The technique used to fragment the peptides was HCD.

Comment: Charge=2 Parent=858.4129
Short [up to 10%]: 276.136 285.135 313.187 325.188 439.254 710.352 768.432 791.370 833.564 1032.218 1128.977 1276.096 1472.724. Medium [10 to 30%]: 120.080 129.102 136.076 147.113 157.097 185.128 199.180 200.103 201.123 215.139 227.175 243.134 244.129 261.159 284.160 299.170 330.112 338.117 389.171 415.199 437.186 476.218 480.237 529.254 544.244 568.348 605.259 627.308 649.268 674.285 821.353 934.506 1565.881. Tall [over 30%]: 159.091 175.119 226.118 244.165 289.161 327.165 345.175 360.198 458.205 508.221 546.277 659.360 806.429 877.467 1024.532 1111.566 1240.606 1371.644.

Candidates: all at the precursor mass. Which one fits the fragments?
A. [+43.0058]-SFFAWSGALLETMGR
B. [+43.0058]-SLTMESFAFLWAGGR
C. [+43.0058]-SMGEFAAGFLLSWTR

Which one? B, [+43.0058]-SLTMESFAFLWAGGR. Matched b and y ion counts: 1 for A, 15 for B and 1 for C.

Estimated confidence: 99%
Fragment matches: 120.080 immonium F, 159.091 immonium W, 175.119 y(1)+, 215.139 internal-LT, 226.118 b(2)-H2O+, 244.129 b(2)+, 261.159 internal-FL, 289.161 y(3)+, 327.165 b(3)-H2O+, 345.175 b(3)+, 360.198 y(4)+, 458.205 b(4)-H2O+, 476.218 b(4)+, 529.254 y(5)-NH3+, 546.277 y(5)+, 605.259 b(5)+, 659.360 y(6)+, 674.285 b(6)-H2O+, 806.429 y(7)+, 821.353 b(7)-H2O+, 877.467 y(8)+, 1024.532 y(9)+, 1111.566 y(10)+, 1240.606 y(11)+, 1371.644 y(12)+